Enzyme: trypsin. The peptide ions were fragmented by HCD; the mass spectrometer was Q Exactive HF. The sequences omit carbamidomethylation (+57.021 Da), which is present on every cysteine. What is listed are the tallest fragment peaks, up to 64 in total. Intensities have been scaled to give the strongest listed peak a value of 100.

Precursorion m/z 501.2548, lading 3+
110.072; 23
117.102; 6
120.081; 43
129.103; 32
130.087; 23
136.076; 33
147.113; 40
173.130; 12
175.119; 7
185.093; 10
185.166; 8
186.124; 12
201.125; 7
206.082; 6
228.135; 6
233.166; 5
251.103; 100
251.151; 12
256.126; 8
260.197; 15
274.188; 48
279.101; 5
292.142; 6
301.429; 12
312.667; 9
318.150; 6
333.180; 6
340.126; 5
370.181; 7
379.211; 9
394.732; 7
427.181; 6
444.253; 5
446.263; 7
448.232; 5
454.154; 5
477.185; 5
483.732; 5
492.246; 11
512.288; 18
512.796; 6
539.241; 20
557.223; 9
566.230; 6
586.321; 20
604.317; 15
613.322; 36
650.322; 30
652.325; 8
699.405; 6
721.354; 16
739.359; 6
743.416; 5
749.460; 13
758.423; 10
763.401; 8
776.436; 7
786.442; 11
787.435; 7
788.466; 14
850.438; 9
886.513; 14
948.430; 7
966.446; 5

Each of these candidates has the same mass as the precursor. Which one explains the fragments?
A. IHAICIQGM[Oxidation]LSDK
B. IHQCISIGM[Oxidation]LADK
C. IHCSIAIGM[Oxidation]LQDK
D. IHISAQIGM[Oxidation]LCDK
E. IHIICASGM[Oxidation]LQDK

The answer is B. The matched b and y ions number 2 for A, 12 for B, 3 for C, 2 for D and 3 for E.

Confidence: firm
Peak assignments: 110.07: imm(H), 129.10: y1-H2O+, 130.09: y1-NH3+, 147.11: y1+, 251.15: b2+, 318.15: b5-NH3++, 333.18: y3+, 370.18: b6++, 379.21: b3+, 446.26: y4+, 539.24: b4+, 586.32: y6-CH4SO+, 650.32: y6+, 652.33: b5+, 699.41: y7-CH4SO+, 721.35: b6-H2O+, 739.36: b6+, 763.40: y7+, 786.44: y8-CH4SO+, 850.44: y8+